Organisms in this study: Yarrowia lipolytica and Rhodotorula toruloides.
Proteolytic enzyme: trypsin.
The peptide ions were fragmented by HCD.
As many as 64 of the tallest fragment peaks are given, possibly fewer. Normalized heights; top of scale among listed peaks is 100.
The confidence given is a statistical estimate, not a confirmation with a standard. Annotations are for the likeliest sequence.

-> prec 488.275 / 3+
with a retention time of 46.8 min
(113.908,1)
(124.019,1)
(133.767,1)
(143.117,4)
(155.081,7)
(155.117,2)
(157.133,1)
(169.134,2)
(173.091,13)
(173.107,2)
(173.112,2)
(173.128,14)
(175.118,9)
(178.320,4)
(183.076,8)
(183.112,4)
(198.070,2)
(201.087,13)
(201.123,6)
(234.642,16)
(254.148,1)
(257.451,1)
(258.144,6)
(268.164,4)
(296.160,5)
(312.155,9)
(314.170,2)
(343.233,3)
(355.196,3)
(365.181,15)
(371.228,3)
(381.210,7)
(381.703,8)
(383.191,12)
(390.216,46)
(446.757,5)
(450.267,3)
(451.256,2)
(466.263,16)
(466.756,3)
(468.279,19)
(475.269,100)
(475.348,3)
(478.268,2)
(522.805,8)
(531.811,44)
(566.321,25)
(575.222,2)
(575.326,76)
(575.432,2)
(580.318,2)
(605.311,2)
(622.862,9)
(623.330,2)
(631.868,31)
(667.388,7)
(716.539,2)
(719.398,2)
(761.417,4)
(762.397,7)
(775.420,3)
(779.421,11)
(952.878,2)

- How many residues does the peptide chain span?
  It has 13 residues.

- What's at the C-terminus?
  R, that is, arginine.

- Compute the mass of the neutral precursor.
  Subtract 1.00728 from the m/z and multiply the result by 3: 1461.803 Da.

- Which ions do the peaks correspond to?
  173.09 -> a2; 173.13 -> int(LS-28); 175.12 -> y1; 183.08 -> b2-18; 183.11 -> int(LS-18); 201.09 -> b2; 201.12 -> int(LS); 234.64 -> y3(2+); 258.14 -> int(SIG); 268.16 -> int(GIP); 296.16 -> b3-18; 312.16 -> int(PVD); 314.17 -> b3; 371.23 -> int(LSIG); 381.21 -> y6-18(2+); 381.70 -> y6-17(2+); 383.19 -> b4-18; 390.22 -> y6(2+); 446.76 -> y7(2+); 450.27 -> y3-18; 451.26 -> y3-17; 466.26 -> y8-18(2+); 466.76 -> y8-17(2+); 468.28 -> y3; 475.27 -> y8(2+); 522.81 -> y9-18(2+); 531.81 -> y9(2+); 566.32 -> y10-18(2+); 575.33 -> y10(2+); 605.31 -> int(PVDHR); 622.86 -> y11-18(2+); 631.87 -> y11(2+); 667.39 -> y12(2+); 761.42 -> y6-18; 762.40 -> y6-17; 779.42 -> y6

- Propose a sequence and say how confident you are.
  EALSIGIPVDHRR
Confidence: confident

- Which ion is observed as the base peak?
  The ion observed at m/z 475.269 is y8(2+). It represents the last 8 residues (GIPVDHRR), charge 2+.

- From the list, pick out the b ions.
  b2 and b3.

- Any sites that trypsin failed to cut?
  1 skipped, after R12.

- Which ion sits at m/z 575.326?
  Peak m/z 575.326 -> y10(2+): the last 10 residues (SIGIPVDHRR), charge 2+.